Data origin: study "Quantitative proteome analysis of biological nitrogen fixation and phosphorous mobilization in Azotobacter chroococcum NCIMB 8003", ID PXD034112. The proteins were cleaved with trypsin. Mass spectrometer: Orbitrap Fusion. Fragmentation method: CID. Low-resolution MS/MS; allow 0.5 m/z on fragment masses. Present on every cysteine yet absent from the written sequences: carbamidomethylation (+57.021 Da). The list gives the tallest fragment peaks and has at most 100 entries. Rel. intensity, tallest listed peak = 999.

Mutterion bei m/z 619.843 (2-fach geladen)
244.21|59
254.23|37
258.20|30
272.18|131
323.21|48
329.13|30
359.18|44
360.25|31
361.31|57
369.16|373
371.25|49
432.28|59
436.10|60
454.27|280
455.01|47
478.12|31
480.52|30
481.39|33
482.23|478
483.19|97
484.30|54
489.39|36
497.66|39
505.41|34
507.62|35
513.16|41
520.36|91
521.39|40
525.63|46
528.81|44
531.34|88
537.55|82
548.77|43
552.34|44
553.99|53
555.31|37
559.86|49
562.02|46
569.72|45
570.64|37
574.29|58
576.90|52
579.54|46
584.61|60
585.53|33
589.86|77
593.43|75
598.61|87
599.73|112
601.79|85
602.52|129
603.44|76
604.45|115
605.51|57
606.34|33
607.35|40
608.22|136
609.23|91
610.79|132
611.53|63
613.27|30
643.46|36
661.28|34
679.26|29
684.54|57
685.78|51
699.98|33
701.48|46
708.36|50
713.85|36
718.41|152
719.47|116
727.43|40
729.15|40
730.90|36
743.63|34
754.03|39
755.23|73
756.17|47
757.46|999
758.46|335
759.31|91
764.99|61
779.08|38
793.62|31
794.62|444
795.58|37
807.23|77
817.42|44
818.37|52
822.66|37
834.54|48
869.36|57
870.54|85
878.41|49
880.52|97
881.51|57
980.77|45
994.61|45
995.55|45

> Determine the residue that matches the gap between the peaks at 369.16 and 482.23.
The peaks are 113.07 apart, matching leucine or isoleucine (L/I) with residue mass 113.08.

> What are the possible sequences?
[Gln->pyro-Glu]-QAADLPEVATLK
Chance of being right: 0.99

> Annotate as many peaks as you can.
361.31 → y3
432.28 → y4
531.34 → y5
757.46 → y7
870.54 → y8
369.16 → b4
482.23 → b5
708.36 → b7
878.41 → b9
454.27 → a5
610.79 → prec-H2O^2
483.19 → b5 M+1
758.46 → y7 M+1

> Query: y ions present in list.
y3, y4, y5, y7 and y8.

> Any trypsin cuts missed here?
No site was missed.

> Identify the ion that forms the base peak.
m/z 757.46 is due to y7, that is, the last 7 residues (PEVATLK), charge 1+.